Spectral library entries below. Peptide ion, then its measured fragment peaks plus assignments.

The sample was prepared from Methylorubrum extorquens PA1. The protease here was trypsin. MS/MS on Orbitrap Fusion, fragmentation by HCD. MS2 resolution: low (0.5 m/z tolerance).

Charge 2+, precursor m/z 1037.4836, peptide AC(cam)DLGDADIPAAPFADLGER
x: 183.14 | y: 14
x: 228.27 | y: 21
x: 232.16 | y: 18 | ion: b2
x: 269.23 | y: 13
x: 297.00 | y: 21
x: 312.18 | y: 16
x: 347.00 | y: 21 | ion: b3
x: 355.21 | y: 20
x: 360.97 | y: 16
x: 381.10 | y: 13
x: 389.20 | y: 13
x: 427.91 | y: 21
x: 444.24 | y: 15
x: 460.22 | y: 15 | ion: b4
x: 500.02 | y: 17
x: 521.30 | y: 20
x: 540.37 | y: 22
x: 580.05 | y: 13
x: 589.34 | y: 19 | ion: y5
x: 595.42 | y: 15
x: 612.57 | y: 18
x: 613.27 | y: 12
x: 632.38 | y: 13 | ion: b6
x: 698.60 | y: 13
x: 705.12 | y: 13
x: 731.13 | y: 15
x: 735.38 | y: 13
x: 740.36 | y: 15
x: 750.59 | y: 21
x: 752.52 | y: 14
x: 754.55 | y: 13
x: 773.09 | y: 16
x: 776.06 | y: 19
x: 810.93 | y: 15
x: 815.65 | y: 12
x: 818.35 | y: 16 | ion: b8
x: 845.75 | y: 13
x: 863.71 | y: 13
x: 867.05 | y: 14
x: 878.24 | y: 16
x: 882.34 | y: 15
x: 885.65 | y: 22
x: 900.09 | y: 36
x: 903.45 | y: 19 | ion: a9
x: 904.46 | y: 42 | ion: y8
x: 909.02 | y: 43
x: 913.78 | y: 19
x: 938.19 | y: 13
x: 952.47 | y: 14
x: 965.60 | y: 28
x: 1004.17 | y: 21
x: 1007.89 | y: 37
x: 1012.71 | y: 14
x: 1016.49 | y: 16
x: 1028.75 | y: 21 | ion: prec-H2O++
x: 1033.65 | y: 18
x: 1093.32 | y: 12
x: 1105.59 | y: 19
x: 1143.66 | y: 100 | ion: y11
x: 1180.27 | y: 22
x: 1198.43 | y: 16
x: 1204.38 | y: 13
x: 1232.33 | y: 15
x: 1326.93 | y: 19
P(correct): 99%

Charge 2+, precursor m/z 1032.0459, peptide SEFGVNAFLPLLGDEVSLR
x: 120.11 | y: 7 | ion: immonium F
x: 197.27 | y: 6
x: 217.11 | y: 11 | ion: b2
x: 276.10 | y: 6
x: 333.16 | y: 10
x: 337.10 | y: 6
x: 342.07 | y: 8
x: 364.24 | y: 6 | ion: b3
x: 373.17 | y: 8
x: 375.23 | y: 15 | ion: y3
x: 387.24 | y: 6
x: 401.35 | y: 5
x: 403.16 | y: 13 | ion: b4-H2O
x: 418.35 | y: 8
x: 421.30 | y: 19 | ion: b4
x: 474.25 | y: 9 | ion: y4
x: 489.30 | y: 15
x: 492.21 | y: 10 | ion: a5
x: 520.20 | y: 10 | ion: b5
x: 570.45 | y: 5
x: 571.39 | y: 6
x: 589.08 | y: 6
x: 603.39 | y: 24 | ion: y5
x: 606.33 | y: 8 | ion: a6
x: 617.34 | y: 14 | ion: b6-NH3
x: 635.33 | y: 5
x: 687.52 | y: 12
x: 688.37 | y: 19 | ion: b7-NH3
x: 705.50 | y: 15 | ion: b7
x: 718.53 | y: 7 | ion: y6
x: 736.26 | y: 7
x: 775.45 | y: 39 | ion: y7
x: 776.38 | y: 5 | ion: y7 M+1
x: 778.85 | y: 6
x: 831.51 | y: 6
x: 835.16 | y: 6
x: 842.04 | y: 6
x: 888.60 | y: 6 | ion: y8
x: 920.09 | y: 10
x: 930.54 | y: 7
x: 937.55 | y: 7 | ion: a9
x: 962.15 | y: 10
x: 969.97 | y: 6
x: 985.81 | y: 6
x: 986.80 | y: 6
x: 1001.60 | y: 7 | ion: y9
x: 1002.22 | y: 9
x: 1008.40 | y: 8
x: 1011.81 | y: 6
x: 1013.90 | y: 8
x: 1016.77 | y: 8
x: 1021.03 | y: 7
x: 1080.61 | y: 5 | ion: y10-H2O
x: 1098.65 | y: 100 | ion: y10
x: 1099.60 | y: 32 | ion: y10 M+1
x: 1135.88 | y: 6
x: 1165.45 | y: 9
x: 1211.79 | y: 31 | ion: y11
x: 1212.78 | y: 7 | ion: y11 M+1
x: 1358.79 | y: 31 | ion: y12
x: 1359.98 | y: 10 | ion: y12 M+1
x: 1429.88 | y: 11 | ion: y13
x: 1544.01 | y: 13 | ion: y14
x: 1544.88 | y: 6 | ion: y14 M+1
P(correct): 99%